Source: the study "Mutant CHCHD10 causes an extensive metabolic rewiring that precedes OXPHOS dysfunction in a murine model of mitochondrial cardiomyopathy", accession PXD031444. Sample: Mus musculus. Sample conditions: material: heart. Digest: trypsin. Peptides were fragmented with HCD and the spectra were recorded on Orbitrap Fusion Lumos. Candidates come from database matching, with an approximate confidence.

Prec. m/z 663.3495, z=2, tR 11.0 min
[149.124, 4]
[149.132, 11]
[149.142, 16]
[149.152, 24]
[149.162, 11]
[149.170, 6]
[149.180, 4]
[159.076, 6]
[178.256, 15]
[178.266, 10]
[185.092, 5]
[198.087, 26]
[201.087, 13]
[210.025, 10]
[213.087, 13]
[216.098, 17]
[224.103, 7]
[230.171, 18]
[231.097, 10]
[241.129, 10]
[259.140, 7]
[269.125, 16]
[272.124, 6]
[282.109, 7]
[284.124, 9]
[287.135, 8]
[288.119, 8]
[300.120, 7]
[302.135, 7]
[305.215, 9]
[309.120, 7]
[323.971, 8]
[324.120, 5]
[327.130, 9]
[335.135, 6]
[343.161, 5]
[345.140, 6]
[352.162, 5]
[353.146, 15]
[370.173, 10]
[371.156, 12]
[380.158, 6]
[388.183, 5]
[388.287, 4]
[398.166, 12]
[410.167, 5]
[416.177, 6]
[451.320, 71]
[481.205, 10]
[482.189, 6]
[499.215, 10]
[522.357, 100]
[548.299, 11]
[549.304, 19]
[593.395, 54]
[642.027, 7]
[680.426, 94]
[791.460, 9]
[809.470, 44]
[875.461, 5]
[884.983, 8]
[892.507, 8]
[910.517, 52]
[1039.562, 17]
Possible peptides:
1) AGSAETESAAK[TMTpro]: 99%
Modified residues: a TMTpro tag on K11
Elemental formula: C48[13C]7H93N13[15N]2O22
Theoretical neutral mass: 1324.6795 Da
Precursor error: +3.7 ppm
Protein: Neuromodulin (Gap43, P06837)
Location: 126-136
Measured neutral mass: 1324.684 Da
Stretches of unproven order: A1-S3
Annotation:
m/z 159.076: int SA
m/z 198.087: b3-H2O
m/z 201.087: int AE
m/z 213.087: int ET-H2O
m/z 216.098: b3
m/z 231.097: int ET
m/z 259.140: a4
m/z 269.125: b4-H2O
m/z 284.124: int AET-H2O
m/z 287.135: b4
m/z 288.119: int SAE
m/z 302.135: int AET
m/z 305.215: intact tag
m/z 345.140: int GSAE
m/z 388.183: a5
m/z 398.166: b5-H2O
m/z 416.177: b5
m/z 451.320: y1
m/z 499.215: b6-H2O
m/z 522.357: y2
m/z 593.395: y3
m/z 680.426: y4
m/z 791.460: y5-H2O
m/z 809.470: y5
m/z 892.507: y6-H2O
m/z 910.517: y6
m/z 1039.562: y7